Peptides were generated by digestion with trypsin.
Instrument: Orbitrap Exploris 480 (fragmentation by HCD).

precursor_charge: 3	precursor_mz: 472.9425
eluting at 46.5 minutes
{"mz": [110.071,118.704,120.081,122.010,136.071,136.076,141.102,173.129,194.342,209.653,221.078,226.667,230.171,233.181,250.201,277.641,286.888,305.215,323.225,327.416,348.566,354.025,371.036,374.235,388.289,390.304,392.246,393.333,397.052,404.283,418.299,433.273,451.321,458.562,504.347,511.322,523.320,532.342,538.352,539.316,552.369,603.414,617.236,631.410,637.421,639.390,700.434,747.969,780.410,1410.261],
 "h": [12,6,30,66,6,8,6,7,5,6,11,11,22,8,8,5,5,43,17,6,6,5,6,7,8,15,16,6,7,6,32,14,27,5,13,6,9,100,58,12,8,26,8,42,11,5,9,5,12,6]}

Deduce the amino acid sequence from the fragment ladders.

The precursor sits at m/z 472.9425 with charge 3+, so the neutral mass is 1415.806 Da.

y series, read from the C-terminus, starting from water plus a proton (19.018):
y1 451.321: +432.303 = K(+304.21)
y2 538.352: +87.031 = S
y3 637.421: +99.069 = V
Final y -> MH+: 779.39 = a gap of unknown composition

b series (read from the N-terminus; start 1.007, a proton):
b1 418.299: +417.292 = L/I with the terminal +304.21
b2 532.342: +114.043 = N
b3 631.410: +99.068 = V
b4 780.410: +149.000 = C(+45.99)
Gap from the last b ion to MH+ - H2O: 618.39 = a gap that could be K(+304.21) + W

Peptide match (+304.21)-LNVC(+45.99)VSK(+304.21); calc. mass 1415.813 Da. These steps cannot tell L from I.

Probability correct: 99%
Peak assignments:
305.215,tag ion
390.304,a1
418.299,b1
451.321,y1
504.347,a2
532.342,b2
538.352,y2
603.414,a3
631.410,b3
637.421,y3
780.410,b4